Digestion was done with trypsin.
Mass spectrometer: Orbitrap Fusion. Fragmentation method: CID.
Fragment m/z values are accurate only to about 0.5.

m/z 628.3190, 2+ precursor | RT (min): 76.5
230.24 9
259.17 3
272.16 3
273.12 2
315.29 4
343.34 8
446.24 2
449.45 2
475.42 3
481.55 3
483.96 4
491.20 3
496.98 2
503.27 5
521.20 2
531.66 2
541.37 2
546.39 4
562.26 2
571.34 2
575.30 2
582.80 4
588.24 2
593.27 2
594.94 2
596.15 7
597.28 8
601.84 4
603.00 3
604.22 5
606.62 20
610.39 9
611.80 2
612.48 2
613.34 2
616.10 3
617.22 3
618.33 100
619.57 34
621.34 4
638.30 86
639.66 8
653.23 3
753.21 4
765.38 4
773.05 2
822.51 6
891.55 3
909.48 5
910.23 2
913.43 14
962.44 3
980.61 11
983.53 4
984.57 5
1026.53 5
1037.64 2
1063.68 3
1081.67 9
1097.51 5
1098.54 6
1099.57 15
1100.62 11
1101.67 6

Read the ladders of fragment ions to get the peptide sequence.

Precursor neutral mass is 1254.623 Da (m/z 628.3190, charge state 2+).

With water plus a proton (19.018) as the starting point, the y ladder from the C-terminus reads:
y? 491.20: +472.18 = tentatively D + K(+229.16), order unknown
y? 638.30: +147.10 = F
y? 913.43: +275.13 = tentatively C(+57.02) + D, or F + Q, or M(+15.99) + Q, order unknown
Interval from the last y ion to the full peptide (MH+): 342.20 = L/I with the terminal +229.16

b fragments, read from the N-terminus, starting with one proton (1.007):
b1 343.34: +342.33 = L/I with the terminal +229.16
b2 503.27: +159.93 = C(+57.02)
b3 618.33: +115.06 = D
b4 765.38: +147.05 = F
b5 822.51: +57.13 = G
b6 909.48: +86.97 = S
b7 980.61: +71.13 = A
b8 1081.67: +101.06 = T
Going from the last b ion to the whole peptide (MH+ minus water): 155.95 = R

The assignment is [TMT6plex]-LC[Carbamidomethyl]DFGSATR, and calculation gives its mass as 1254.623 Da. These steps cannot tell L from I.

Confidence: 0.99
Matched peaks:
491.20	y5
638.30	y6
913.43	y8
343.34	b1
503.27	b2
618.33	b3
765.38	b4
822.51	b5
909.48	b6
980.61	b7
1081.67	b8
259.17	y2-NH3
621.34	y6-NH3
891.55	b6-H2O
962.44	b7-H2O
1063.68	b8-H2O
315.29	a1
475.42	a2